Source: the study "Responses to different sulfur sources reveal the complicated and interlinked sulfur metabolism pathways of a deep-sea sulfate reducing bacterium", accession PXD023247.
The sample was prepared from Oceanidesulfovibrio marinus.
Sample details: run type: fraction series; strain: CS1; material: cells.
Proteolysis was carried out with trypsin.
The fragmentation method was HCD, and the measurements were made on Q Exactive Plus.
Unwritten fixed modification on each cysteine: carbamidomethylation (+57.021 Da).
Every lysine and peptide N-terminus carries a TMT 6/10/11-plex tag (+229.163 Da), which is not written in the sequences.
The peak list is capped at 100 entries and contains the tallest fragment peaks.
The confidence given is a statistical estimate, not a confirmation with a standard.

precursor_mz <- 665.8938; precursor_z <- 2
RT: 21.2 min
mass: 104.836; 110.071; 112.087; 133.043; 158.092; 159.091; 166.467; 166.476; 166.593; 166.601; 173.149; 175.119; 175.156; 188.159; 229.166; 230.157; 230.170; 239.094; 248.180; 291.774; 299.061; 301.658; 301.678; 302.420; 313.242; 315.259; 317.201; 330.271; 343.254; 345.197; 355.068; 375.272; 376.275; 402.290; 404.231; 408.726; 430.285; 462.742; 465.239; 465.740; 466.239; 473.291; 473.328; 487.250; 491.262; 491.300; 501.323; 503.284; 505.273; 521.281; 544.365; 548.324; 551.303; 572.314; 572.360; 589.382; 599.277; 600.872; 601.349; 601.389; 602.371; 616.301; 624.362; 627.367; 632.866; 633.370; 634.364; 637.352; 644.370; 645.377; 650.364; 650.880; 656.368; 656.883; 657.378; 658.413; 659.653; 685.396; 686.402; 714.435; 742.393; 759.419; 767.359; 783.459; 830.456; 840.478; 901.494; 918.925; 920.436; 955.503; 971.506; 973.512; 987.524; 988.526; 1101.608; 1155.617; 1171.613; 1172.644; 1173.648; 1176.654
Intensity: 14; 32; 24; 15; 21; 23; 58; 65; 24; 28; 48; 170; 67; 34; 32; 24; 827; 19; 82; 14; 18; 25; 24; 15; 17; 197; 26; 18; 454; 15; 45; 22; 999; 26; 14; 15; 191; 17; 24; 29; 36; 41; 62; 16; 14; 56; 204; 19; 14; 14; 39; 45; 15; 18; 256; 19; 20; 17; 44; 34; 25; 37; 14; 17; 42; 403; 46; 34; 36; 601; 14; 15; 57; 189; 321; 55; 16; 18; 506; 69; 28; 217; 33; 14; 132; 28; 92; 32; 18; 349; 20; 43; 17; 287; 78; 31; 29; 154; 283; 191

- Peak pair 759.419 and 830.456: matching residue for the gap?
  The gap amounts to 71.037; the matching residue is alanine (A) at residue mass 71.037.

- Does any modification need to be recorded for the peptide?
  No.

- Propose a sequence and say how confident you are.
  LSAANPGDK (99%)

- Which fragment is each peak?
  376.275: y(1), 491.300: y(2), 548.324: y(3), 645.377: y(4), 759.419: y(5), 830.456: y(6), 901.494: y(7), 988.526: y(8), 343.254: b(1), 430.285: b(2), 501.323: b(3), 572.360: b(4), 686.402: b(5), 783.459: b(6), 840.478: b(7), 955.503: b(8), 473.291: y(2)-18, 627.367: y(4)-18, 742.393: y(5)-17, 971.506: y(8)-17, 315.259: a(1), 402.290: a(2), 473.328: a(3), 544.365: a(4), 656.883: parent-18^2+, 657.378: parent-17^2+, 230.170: tag ion

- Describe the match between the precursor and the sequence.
  Taking 665.8902 as the calculated m/z, the error equals +5.4 ppm.

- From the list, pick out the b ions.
  b1, b2, b3, b4, b5, b6, b7 and b8.